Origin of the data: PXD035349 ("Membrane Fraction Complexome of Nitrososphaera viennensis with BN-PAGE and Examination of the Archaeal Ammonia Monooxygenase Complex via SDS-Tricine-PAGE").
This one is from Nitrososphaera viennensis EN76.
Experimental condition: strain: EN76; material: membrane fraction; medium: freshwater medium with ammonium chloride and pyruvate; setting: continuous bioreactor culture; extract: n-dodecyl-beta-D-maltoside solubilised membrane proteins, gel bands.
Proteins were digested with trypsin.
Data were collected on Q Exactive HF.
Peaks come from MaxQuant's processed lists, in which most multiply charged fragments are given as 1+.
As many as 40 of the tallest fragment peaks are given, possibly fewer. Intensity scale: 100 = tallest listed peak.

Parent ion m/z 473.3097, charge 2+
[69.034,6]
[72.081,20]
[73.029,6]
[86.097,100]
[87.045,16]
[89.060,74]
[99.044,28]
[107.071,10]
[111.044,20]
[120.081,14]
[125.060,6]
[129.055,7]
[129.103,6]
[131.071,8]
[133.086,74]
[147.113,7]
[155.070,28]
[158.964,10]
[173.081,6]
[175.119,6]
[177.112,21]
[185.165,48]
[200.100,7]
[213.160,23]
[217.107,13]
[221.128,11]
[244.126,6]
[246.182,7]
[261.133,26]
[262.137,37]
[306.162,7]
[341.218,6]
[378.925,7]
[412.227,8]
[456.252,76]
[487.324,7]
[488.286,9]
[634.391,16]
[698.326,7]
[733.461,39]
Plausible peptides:
#1 IVVFAGLVK, very strong
PTMs: none; Chemical formula: C47H80N10O10; Precursor mass error: -1.1 ppm; From protein: Bmp family protein (NVIE_007390, A0A060HE73); Protein positions: 133-141; Protein's organism: Nitrososphaera viennensis
Peak annotations:
V immonium: 72.081
L/I immonium: 86.097
F immonium: 120.081
y1-H2O: 129.103
y1: 147.113
a2: 185.165
b2: 213.160
y2: 246.182
int(AGLV): 341.218
y5: 487.324
y6: 634.391
y7: 733.461